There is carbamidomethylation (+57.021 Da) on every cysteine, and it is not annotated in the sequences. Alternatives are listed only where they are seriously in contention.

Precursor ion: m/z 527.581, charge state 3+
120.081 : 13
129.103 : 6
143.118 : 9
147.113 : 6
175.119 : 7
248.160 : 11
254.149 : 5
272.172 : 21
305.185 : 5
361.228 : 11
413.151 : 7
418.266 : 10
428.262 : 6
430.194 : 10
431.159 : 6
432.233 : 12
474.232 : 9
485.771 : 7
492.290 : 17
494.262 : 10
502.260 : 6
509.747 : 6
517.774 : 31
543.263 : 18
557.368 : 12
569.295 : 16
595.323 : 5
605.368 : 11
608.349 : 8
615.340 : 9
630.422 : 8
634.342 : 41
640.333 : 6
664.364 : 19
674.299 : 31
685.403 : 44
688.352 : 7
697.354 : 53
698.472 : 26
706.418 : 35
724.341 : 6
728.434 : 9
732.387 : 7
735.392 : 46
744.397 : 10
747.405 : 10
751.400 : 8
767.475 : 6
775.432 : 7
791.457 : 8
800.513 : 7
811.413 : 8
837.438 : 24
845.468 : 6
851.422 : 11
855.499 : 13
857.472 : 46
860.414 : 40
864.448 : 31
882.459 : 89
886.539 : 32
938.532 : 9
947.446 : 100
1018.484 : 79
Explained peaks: {"175.119": "y(1)", "432.233": "y(3)", "569.295": "y(4)", "640.333": "y(5)", "697.354": "y(6)", "860.414": "y(7)", "947.446": "y(8)", "474.232": "y(8) 2+", "1018.484": "y(9)", "509.747": "y(9) 2+", "120.081": "imm. F"}
Proposed peptide: VNDSFASYGAHAWR [99%]
PTMs: none
Explained intensity: 29%
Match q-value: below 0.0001
Precursor neutral mass: 1579.721 Da

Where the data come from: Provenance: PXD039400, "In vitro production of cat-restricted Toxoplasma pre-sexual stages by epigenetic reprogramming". Species listed for the study: Homo sapiens and Toxoplasma gondii RH. Sample conditions: strain: RH AP2XII-1 mAID / AP2XI-2 mAID; material: infected human foreskin fibroblast cells; genotype: AP2XII-1 and AP2XI-2 conditional double knockdown (auxin-inducible degron); treatment: indole-3-acetic acid (AP2 depletion); time: 48 h; medium: DMEM with 10% fetal bovine serum. The sample was digested using trypsin. Measured on Q Exactive HF.